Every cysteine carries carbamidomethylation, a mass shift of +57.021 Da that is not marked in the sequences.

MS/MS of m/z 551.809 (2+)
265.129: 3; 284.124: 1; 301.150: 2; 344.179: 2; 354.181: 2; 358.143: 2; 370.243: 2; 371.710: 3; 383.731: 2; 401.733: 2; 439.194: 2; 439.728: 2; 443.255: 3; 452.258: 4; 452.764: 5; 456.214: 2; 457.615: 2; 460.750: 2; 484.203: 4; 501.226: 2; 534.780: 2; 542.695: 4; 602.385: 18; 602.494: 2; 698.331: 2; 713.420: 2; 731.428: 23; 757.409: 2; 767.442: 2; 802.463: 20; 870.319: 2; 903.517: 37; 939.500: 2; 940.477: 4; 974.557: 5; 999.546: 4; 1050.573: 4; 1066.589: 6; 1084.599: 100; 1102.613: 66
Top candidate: QATAEK[+86.0368]QLK, strong
PTMs: hydroxyisobutyrylation on K6
Molecular formula: C47H83N13O17
Calculated monoisotopic mass: 1101.6030 Da
Explained intensity: 55%
Backbone bonds with an ion: 5 of 8
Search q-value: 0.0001
Species: Mus musculus
Measured neutral mass: 1101.603 Da
Stretches of unproven order: K6-K9
Peak annotations: 284.124 = b3-NH3 | 301.150 = b3 | 354.181 = b4-H2O | 370.243 = y3-H2O | 401.733 = y6^2 | 443.255 = y7-H2O^2 | 452.258 = y7^2 | 484.203 = b5-NH3 | 501.226 = b5 | 602.385 = y4 | 698.331 = b6-NH3 | 713.420 = y5-H2O | 731.428 = y5 | 802.463 = y6 | 903.517 = y7 | 974.557 = y8 | 1102.613 = prec

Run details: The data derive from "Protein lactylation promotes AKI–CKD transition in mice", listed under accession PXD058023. Species: Mus musculus. The study asks whether protein lactylation drives the transition from acute kidney injury to chronic kidney disease in mice. Severe and moderate ischemic AKI models (35 or 25 min bilateral renal ischemia) were compared, and the lactylome of kidney tissue was profiled over time after injury. Protein cleavage by trypsin. The mass spectrometer was timsTOF Pro. Fragments with a clear isotope pattern were recalculated as singly charged ions.